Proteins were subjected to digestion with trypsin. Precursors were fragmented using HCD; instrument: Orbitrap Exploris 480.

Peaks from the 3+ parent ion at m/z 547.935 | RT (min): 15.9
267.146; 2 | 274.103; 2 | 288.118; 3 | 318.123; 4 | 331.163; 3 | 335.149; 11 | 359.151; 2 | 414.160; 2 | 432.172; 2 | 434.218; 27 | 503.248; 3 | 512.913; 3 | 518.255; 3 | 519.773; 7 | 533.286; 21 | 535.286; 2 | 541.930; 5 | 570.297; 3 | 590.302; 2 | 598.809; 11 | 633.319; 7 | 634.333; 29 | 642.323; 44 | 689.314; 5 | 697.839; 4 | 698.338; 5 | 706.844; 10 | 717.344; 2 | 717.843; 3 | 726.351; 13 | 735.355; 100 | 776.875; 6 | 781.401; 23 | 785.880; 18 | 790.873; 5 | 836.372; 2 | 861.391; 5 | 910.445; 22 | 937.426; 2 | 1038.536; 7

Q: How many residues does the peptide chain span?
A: A total of 15 residues.

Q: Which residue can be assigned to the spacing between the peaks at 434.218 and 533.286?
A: Peak-to-peak difference 99.068; matches valine (V), residue mass 99.068.

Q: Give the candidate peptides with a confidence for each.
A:
  ATGESGTKEFTVVC[Carbamidomethyl]R: 0.99

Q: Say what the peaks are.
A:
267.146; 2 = y4^2+ | 274.103; 2 = GES internal | 288.118; 3 = TGE internal | 318.123; 4 = y2-NH3 | 331.163; 3 = a4 | 335.149; 11 = y2 | 359.151; 2 = b4 | 414.160; 2 = unknown | 432.172; 2 = unknown | 434.218; 27 = y3 | 503.248; 3 = unknown | 512.913; 3 = unknown | 518.255; 3 = unknown | 519.773; 7 = y8^2+ | 533.286; 21 = y4 | 535.286; 2 = unknown | 541.930; 5 = p-H2O^3+ | 570.297; 3 = y9^2+ | 590.302; 2 = unknown | 598.809; 11 = y10^2+ | 633.319; 7 = y11-H2O^2+ | 634.333; 29 = y5 | 642.323; 44 = y11^2+ | 689.314; 5 = unknown | 697.839; 4 = y12-H2O^2+ | 698.338; 5 = y12-NH3^2+ | 706.844; 10 = y12^2+ | 717.344; 2 = unknown | 717.843; 3 = unknown | 726.351; 13 = y13-H2O^2+ | 735.355; 100 = y13^2+ | 776.875; 6 = y14-H2O^2+ | 781.401; 23 = y6 | 785.880; 18 = y14^2+ | 790.873; 5 = unknown | 836.372; 2 = unknown | 861.391; 5 = b9 | 910.445; 22 = y7 | 937.426; 2 = unknown | 1038.536; 7 = y8

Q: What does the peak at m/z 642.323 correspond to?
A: The ion at m/z 642.323 is y11^2+, corresponding to the last 11 residues (SGTKEFTVVCR), charge 2+.

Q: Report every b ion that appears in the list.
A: b4 and b9.